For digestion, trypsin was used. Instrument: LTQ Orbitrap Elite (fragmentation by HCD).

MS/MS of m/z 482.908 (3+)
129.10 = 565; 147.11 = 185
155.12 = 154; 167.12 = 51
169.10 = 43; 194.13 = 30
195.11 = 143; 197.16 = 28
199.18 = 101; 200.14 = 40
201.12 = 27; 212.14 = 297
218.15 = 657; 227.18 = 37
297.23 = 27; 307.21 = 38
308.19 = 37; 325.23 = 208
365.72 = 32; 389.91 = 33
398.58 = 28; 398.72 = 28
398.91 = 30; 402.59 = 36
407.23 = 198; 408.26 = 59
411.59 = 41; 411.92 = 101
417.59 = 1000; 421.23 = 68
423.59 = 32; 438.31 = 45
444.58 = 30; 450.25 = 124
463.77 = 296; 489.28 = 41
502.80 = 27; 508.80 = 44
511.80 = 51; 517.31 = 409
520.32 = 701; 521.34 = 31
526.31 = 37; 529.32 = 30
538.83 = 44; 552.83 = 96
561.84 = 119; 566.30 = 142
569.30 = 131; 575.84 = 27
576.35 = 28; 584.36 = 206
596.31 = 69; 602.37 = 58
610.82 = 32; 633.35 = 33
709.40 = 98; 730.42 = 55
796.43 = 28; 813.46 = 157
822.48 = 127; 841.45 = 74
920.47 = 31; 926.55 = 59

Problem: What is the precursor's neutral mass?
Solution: Evaluating 3 × (m/z − 1.00728) gives 1445.702 Da.

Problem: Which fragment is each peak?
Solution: y1 +K 147.11, y2 +A 218.15, y4 +RD 489.28, y6 +QL 730.42, y6++ 365.72, y9++ +LIT[+79.9663] 569.30, y10++ +K 633.35, y1-H2O 129.10, y2-H2O 200.14, y2-NH3 201.12, y7-H3PO4 813.46, y7-H3PO4++ 407.23, y8-H3PO4 926.55, y8-H3PO4++ 463.77, y9-H3PO4++ 520.32, b2-H3PO4 212.14, b3-H3PO4 325.23, b4-H3PO4 438.31, b9-H3PO4++ 566.30, p-H3PO4+++ 450.25, LI-CO internal 199.18, LI internal 227.18

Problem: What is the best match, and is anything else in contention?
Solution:
1. T[+79.9663]KLIT[+79.9663]QLRDAK | 99%

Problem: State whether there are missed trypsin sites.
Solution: Missed cleavage count: 2; located after K2 and R8.

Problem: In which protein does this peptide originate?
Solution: Golgin subfamily A member 4 (GOLGA4, Q13439), residues 342 to 352.

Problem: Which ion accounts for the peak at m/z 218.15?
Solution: The peak at m/z 218.15 is assigned to y2, which represents the last 2 residues (AK), charge 1+.

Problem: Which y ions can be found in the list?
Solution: y1, y2, y4, y6, y9 and y10.